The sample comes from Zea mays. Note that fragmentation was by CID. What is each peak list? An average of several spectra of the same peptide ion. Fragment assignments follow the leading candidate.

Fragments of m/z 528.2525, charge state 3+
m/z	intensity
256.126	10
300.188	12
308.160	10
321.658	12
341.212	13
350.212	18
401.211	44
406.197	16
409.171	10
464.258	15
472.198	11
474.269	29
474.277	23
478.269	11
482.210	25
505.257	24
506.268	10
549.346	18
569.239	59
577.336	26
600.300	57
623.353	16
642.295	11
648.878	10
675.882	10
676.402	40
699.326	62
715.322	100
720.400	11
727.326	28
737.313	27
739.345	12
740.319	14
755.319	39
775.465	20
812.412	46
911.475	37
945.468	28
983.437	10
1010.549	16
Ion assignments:
401.21	y3
600.30	y5
715.32	y6
482.21	b4
569.24	b5
755.32	b6
983.44	b8
256.13	y4-H2O²⁺
406.20	y7-NH3²⁺
737.31	b6-H2O
727.33	a6
Candidates, best first:
1) HAC(cam)LSWLDAQPER	0.99
Modified residues: carbamidomethylation on C3
Intensity explained: 42%